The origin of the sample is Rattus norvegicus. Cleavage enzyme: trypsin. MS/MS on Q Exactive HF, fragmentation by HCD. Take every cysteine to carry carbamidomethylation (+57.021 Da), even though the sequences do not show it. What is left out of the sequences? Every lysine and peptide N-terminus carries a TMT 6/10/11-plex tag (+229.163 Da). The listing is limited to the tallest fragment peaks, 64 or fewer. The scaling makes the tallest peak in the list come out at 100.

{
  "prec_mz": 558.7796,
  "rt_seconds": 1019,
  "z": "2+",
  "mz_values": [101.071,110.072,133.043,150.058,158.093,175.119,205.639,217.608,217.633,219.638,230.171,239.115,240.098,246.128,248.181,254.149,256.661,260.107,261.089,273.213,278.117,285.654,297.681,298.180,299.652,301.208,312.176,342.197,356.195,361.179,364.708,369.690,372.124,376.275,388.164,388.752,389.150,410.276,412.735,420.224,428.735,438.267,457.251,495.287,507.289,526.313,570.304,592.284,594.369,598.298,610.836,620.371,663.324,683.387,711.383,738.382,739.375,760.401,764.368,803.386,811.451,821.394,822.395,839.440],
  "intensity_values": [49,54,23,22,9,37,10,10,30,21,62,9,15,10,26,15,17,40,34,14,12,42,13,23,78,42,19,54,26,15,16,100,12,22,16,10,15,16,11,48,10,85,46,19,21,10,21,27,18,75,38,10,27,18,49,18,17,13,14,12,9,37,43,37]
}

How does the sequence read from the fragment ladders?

Taking the precursor at m/z 558.7796 with its charge of 2+, we get a neutral mass of 1115.545 Da.

b series, N-terminal residue first, counted from a proton (1.007):
b1 301.208: +300.201 = A with the terminal +229.16
b2 438.267: +137.059 = H
b3 598.298: +160.031 = C(+57.02)
b4 711.383: +113.085 = L/I
b5 839.440: +128.057 = Q
MH+ less water exceeds the last b ion by 259.10, corresponding to a gap consistent with C(+57.02) + V, or M + Q

Together the steps give AHCLQ[259.10 Da], with each open stretch written as its mass. L stands for leucine or isoleucine, which have the same mass.

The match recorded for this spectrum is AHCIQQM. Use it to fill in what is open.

259.10 = QM (calculated 259.099)
Total: 1115.542 Da calculated, 1115.545 Da from the precursor.

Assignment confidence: high
Peak labels: [(438.267, "b(2)"), (598.298, "b(3)"), (230.171, "cleaved tag"), (110.072, "immonium H"), (711.383, "b(4)"), (101.071, "immonium Q"), (420.224, "b(5)^2"), (301.208, "b(1)"), (260.107, "y(2)-H2O"), (839.440, "b(5)"), (261.089, "y(2)-NH3"), (356.195, "b(4)^2"), (133.043, "immonium C(cam)"), (150.058, "y(1)"), (570.304, "a(3)"), (683.387, "a(4)"), (410.276, "a(2)"), (388.164, "y(3)-H2O"), (389.150, "y(3)-NH3"), (273.213, "a(1)"), (278.117, "y(2)"), (811.451, "a(5)")]